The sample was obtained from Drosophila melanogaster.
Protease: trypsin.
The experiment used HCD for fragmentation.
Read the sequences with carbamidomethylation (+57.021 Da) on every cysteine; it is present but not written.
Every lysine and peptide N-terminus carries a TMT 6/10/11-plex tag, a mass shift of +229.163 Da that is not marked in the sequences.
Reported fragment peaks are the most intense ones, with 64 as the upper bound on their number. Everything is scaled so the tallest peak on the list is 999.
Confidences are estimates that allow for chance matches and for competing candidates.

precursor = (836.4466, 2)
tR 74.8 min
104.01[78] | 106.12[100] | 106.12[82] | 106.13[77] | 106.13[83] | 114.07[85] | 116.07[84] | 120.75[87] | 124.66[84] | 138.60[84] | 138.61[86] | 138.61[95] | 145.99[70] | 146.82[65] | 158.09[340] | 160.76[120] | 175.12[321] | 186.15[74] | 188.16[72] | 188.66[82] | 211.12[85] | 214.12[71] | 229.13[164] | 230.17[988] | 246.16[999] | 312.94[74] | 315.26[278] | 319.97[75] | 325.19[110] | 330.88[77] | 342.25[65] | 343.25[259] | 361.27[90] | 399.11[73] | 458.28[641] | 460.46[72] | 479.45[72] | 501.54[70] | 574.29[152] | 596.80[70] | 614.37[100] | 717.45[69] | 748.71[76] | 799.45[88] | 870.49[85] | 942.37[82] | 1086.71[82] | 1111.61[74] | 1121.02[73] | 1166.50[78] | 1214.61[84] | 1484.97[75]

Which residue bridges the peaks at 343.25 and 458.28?
The spacing comes out at 115.03. That corresponds to aspartate (D), residue mass 115.03.

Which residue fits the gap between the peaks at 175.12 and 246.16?
A residue mass of 71.04, that of alanine (A), matches the observed gap of 71.04.

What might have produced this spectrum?
LDGVANALDNVDAR (0.99)

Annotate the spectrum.
y1-NH3 at 158.09, y1 at 175.12, int. NV at 214.12, y2-NH3 at 229.13, whole tag at 230.17, y2 at 246.16, a1 at 315.26, b1 at 343.25, b2 at 458.28, y5 at 574.29, b4 at 614.37, b6 at 799.45, b7 at 870.49, y12 at 1214.61

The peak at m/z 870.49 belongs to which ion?
The ion at m/z 870.49 is b7, corresponding to the first 7 residues (LDGVANA), charge 1+.